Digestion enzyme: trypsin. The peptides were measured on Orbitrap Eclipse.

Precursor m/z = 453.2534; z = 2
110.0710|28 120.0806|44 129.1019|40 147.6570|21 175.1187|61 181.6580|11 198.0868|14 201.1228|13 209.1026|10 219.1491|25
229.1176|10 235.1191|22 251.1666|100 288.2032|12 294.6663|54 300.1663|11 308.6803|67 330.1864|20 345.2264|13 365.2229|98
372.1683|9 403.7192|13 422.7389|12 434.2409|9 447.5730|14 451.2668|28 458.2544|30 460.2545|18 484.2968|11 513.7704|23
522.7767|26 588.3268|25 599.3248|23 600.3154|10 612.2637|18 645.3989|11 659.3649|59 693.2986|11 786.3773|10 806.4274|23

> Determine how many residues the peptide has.
Peptide length = 7 residues.

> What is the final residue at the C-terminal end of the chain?
Arginine, symbol R.

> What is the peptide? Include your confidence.
VFAHYLR, probability 0.99

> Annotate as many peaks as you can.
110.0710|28 [imm(H)] 120.0806|44 [imm(F)] 129.1019|40 [?] 147.6570|21 [?] 175.1187|61 [y1] 181.6580|11 [?] 198.0868|14 [?] 201.1228|13 [?] 209.1026|10 [?] 219.1491|25 [a2]
229.1176|10 [?] 235.1191|22 [?] 251.1666|100 [?] 288.2032|12 [y2] 294.6663|54 [y4²⁺] 300.1663|11 [b3-H2O] 308.6803|67 [?] 330.1864|20 [y5²⁺] 345.2264|13 [?] 365.2229|98 [?]
372.1683|9 [internal AHY] 403.7192|13 [y6²⁺] 422.7389|12 [?] 434.2409|9 [y3-NH3] 447.5730|14 [?] 451.2668|28 [y3] 458.2544|30 [?] 460.2545|18 [?] 484.2968|11 [?] 513.7704|23 [?]
522.7767|26 [?] 588.3268|25 [y4] 599.3248|23 [?] 600.3154|10 [?] 612.2637|18 [?] 645.3989|11 [?] 659.3649|59 [y5] 693.2986|11 [?] 786.3773|10 [?] 806.4274|23 [y6]